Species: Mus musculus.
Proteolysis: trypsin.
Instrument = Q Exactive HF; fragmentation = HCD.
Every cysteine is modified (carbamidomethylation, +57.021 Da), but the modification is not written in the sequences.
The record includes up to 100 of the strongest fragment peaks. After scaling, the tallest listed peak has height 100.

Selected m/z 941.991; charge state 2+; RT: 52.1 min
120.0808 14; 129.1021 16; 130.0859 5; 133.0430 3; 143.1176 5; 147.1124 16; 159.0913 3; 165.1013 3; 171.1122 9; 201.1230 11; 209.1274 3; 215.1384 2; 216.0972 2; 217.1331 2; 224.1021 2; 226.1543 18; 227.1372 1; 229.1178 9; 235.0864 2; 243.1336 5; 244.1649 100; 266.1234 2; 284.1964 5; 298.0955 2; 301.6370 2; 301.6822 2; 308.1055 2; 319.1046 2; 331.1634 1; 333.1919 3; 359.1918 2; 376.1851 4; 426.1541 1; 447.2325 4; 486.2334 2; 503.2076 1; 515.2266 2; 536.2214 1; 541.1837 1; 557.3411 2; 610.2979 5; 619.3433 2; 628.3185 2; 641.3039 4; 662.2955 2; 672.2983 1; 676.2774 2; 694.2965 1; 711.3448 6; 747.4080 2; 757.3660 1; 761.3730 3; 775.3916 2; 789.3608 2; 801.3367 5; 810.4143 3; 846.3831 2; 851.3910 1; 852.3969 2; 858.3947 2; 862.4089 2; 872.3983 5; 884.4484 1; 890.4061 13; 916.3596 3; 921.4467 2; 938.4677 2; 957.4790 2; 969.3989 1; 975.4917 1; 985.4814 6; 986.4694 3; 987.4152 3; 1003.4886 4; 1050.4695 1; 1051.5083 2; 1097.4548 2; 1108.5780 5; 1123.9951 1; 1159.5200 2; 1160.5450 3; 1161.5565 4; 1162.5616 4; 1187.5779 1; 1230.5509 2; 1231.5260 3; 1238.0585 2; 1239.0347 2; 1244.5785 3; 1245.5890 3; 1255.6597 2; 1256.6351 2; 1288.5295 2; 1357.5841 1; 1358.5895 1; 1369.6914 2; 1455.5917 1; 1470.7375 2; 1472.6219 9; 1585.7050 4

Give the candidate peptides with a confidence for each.
AVLETNFGLQVTYNWK
Match probability: 0.99

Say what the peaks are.
- y1, 147.1124
- y2, 333.1919
- y3, 447.2325
- y4, 610.2979
- y5, 711.3448
- y6, 810.4143
- y7, 938.4677
- y9, 1108.5780
- y11, 1369.6914
- y12, 1470.7375
- b2, 171.1122
- b3, 284.1964
- b7, 775.3916
- y1-H2O, 129.1021
- y1-NH3, 130.0859
- y7-NH3, 921.4467
- a2, 143.1176
- F immonium, 120.0808
- W immonium, 159.0913

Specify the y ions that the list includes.
y1, y2, y3, y4, y5, y6, y7, y9, y11 and y12.

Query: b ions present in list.
b2, b3 and b7.

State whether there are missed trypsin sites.
No.

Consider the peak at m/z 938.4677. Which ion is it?
At m/z 938.4677: y7, corresponding to the last 7 residues (QVTYNWK), charge 1+.